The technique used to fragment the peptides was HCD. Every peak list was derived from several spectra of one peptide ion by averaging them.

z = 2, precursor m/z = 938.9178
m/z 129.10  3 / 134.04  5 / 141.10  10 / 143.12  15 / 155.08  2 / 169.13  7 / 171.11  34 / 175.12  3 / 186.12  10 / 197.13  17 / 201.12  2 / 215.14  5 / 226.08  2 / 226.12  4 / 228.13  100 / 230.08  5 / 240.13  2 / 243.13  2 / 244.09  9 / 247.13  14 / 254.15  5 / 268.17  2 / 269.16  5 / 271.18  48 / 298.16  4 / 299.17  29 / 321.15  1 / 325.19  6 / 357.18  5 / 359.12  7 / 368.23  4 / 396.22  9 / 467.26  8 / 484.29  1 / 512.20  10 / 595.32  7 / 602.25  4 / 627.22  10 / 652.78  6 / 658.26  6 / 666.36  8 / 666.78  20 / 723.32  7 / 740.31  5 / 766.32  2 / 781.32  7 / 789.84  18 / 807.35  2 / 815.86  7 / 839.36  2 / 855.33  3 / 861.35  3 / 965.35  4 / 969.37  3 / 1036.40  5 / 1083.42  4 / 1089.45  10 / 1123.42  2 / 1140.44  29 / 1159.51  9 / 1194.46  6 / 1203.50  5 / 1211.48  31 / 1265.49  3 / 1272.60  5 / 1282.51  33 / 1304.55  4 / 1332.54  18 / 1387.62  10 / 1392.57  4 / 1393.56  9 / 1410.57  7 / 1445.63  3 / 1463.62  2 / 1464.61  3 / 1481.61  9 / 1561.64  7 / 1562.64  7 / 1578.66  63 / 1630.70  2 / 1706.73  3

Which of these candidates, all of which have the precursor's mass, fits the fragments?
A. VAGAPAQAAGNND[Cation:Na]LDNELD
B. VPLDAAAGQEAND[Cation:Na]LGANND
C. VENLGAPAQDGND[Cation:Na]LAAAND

A.

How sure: 0.99
Fragment assignments:
134.04	y(1)+
143.12	a(2)+
171.11	b(2)+
215.14	int(EL-CO)
226.08	int(NE-H2O)
226.12	int(GAP)
228.13	b(3)+
230.08	int(DN)
240.13	int(APA)
243.13	int(EL)
244.09	int(NE)
247.13	y(2)+
271.18	a(4)+
299.17	b(4)+
357.18	int(NEL)
359.12	int(DNE)
368.23	a(5)+
396.22	b(5)+
467.26	b(6)+
595.32	b(7)+
666.36	b(8)+
855.33	y(7)+
969.37	y(8)+
1083.42	y(9)+
1123.42	y(10)-NH3+
1140.44	y(10)+
1159.51	b(13)+
1194.46	y(11)-NH3+
1211.48	y(11)+
1265.49	y(12)-NH3+
1272.60	b(14)+
1282.51	y(12)+
1387.62	b(15)+
1392.57	y(13)-H2O+
1393.56	y(13)-NH3+
1410.57	y(13)+
1481.61	y(14)+
1561.64	y(15)-NH3+
1562.64	y(15)-NH3+ iso1
1578.66	y(15)+
1630.70	b(17)+
1706.73	y(17)+